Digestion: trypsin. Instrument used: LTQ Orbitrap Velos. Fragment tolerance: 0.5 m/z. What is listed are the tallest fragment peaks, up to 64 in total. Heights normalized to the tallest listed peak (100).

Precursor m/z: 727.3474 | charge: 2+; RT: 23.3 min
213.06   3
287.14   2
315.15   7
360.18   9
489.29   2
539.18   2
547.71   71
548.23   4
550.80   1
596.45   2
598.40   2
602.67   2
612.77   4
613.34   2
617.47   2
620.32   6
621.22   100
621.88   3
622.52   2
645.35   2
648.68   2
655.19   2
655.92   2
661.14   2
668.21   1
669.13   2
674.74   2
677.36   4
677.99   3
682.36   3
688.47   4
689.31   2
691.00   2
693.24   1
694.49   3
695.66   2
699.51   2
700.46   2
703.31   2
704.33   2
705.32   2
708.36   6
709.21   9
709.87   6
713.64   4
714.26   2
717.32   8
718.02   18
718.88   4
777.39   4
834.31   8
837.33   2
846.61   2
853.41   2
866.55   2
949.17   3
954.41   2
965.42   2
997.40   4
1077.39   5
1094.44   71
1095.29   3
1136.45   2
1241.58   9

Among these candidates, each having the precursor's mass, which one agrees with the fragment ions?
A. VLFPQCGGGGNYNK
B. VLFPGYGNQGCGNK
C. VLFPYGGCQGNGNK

Choice C, VLFPYGGCQGNGNK. Matches (b and y ions) = 10 for A, 11 for B and 17 for C.

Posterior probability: 0.99
Peak identities: b2 213.06; b3 360.18; y5 489.29; y11(2+) 547.71; b5 620.32; y12(2+) 621.22; b6 677.36; y13(2+) 677.99; b7-17 717.32; precursor-18(2+) 718.02; y8 777.39; y9 834.31; b8 837.33; b9 965.42; y10 997.40; y11-17 1077.39; y11 1094.44; y11+i 1095.29; b11 1136.45; y12 1241.58